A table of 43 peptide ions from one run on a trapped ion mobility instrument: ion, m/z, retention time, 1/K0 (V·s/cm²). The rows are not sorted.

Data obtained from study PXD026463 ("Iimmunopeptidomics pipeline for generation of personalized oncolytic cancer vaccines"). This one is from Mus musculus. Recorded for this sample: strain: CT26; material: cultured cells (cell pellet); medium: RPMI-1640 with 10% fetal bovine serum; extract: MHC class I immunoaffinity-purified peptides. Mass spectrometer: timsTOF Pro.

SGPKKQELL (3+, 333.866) RT 6.7 min; 1/K0 = 0.697
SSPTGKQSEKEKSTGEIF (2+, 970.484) RT 10.3 min; 1/K0 = 1.167
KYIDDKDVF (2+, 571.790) RT 15.7 min; 1/K0 = 0.903
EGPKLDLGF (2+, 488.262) RT 23.0 min; 1/K0 = 0.848
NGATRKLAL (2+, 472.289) RT 10.0 min; 1/K0 = 0.883
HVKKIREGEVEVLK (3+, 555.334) RT 9.5 min; 1/K0 = 0.880
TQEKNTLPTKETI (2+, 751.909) RT 12.1 min; 1/K0 = 1.056
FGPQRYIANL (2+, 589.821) RT 20.7 min; 1/K0 = 0.924
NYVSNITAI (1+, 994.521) RT 22.8 min; 1/K0 = 1.171
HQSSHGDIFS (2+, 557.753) RT 8.6 min; 1/K0 = 0.876
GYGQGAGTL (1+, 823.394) RT 13.9 min; 1/K0 = 1.070
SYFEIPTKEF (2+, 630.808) RT 23.8 min; 1/K0 = 0.956
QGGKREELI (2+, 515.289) RT 8.5 min; 1/K0 = 0.858
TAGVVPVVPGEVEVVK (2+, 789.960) RT 22.5 min; 1/K0 = 1.092
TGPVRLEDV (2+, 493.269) RT 16.1 min; 1/K0 = 0.826
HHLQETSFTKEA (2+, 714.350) RT 10.0 min; 1/K0 = 1.022
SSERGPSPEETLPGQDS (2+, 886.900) RT 14.3 min; 1/K0 = 1.088
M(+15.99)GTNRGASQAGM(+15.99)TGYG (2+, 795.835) RT 9.1 min; 1/K0 = 1.040
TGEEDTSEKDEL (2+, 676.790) RT 11.6 min; 1/K0 = 0.972
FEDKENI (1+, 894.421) RT 13.0 min; 1/K0 = 0.838
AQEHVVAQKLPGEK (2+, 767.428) RT 11.4 min; 1/K0 = 1.091
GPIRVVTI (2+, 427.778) RT 19.4 min; 1/K0 = 0.782
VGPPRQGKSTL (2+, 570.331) RT 9.6 min; 1/K0 = 0.910
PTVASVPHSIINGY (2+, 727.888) RT 20.8 min; 1/K0 = 1.011
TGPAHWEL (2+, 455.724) RT 17.6 min; 1/K0 = 0.801
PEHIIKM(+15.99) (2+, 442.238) RT 12.7 min; 1/K0 = 0.793
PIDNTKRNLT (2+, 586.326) RT 10.8 min; 1/K0 = 0.970
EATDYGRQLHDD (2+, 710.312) RT 11.5 min; 1/K0 = 1.010
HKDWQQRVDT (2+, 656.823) RT 3.7 min; 1/K0 = 0.950
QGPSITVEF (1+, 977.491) RT 24.7 min; 1/K0 = 1.024
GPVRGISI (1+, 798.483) RT 16.0 min; 1/K0 = 1.077
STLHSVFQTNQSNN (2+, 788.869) RT 14.9 min; 1/K0 = 1.046
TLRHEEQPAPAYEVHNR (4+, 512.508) RT 9.6 min; 1/K0 = 0.866
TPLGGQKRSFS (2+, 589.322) RT 9.9 min; 1/K0 = 0.956
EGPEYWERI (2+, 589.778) RT 20.2 min; 1/K0 = 0.906
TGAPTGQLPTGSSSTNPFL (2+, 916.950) RT 24.8 min; 1/K0 = 1.134
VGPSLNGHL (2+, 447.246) RT 15.5 min; 1/K0 = 0.808
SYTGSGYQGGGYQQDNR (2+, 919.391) RT 11.3 min; 1/K0 = 1.112
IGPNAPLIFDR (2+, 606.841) RT 22.2 min; 1/K0 = 0.930
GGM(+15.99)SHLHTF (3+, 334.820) RT 8.4 min; 1/K0 = 0.697
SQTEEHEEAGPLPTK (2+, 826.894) RT 10.7 min; 1/K0 = 1.102
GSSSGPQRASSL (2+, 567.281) RT 8.8 min; 1/K0 = 0.877
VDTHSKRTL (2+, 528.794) RT 14.3 min; 1/K0 = 0.885